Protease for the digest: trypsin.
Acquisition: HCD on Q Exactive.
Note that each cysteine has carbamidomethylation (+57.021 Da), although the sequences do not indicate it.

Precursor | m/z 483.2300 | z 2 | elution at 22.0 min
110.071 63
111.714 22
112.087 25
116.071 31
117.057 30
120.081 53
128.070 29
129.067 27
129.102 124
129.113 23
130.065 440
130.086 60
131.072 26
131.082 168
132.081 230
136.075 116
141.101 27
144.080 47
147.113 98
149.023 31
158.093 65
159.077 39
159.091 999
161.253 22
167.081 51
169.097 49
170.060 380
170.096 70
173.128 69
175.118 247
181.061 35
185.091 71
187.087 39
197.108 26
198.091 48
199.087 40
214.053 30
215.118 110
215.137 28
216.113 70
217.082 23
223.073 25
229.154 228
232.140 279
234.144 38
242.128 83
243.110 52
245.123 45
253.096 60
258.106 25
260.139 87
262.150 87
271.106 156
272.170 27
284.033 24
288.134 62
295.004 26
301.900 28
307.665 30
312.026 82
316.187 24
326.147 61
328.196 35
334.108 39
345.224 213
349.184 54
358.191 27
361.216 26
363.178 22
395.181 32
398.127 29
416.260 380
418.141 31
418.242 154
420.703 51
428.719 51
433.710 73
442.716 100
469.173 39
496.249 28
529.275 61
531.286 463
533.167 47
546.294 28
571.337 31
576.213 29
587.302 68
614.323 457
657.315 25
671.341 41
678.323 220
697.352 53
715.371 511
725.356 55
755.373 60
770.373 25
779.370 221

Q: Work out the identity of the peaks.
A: 175.118 -> y1 +R, 232.140 -> y2 +G, 345.224 -> y3 +L, 416.260 -> y4 +A, 531.286 -> y5 +D, 678.323 -> y6 +M(+15.99), 779.370 -> y7 +T, 288.134 -> b2 +WT, 158.093 -> y1-NH3, 328.196 -> y3-NH3, 614.323 -> y6-CH4SO, 715.371 -> y7-CH4SO, 260.139 -> a2, 334.108 -> int. M(+15.99)DA, 112.087 -> imm(R-NH3), 129.113 -> imm(R), 159.091 -> imm(W)

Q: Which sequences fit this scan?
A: WTM(+15.99)DALGR
Conf.: near certain, 99%

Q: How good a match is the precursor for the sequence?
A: The m/z calculates to 483.2291, so the error is +1.9 ppm.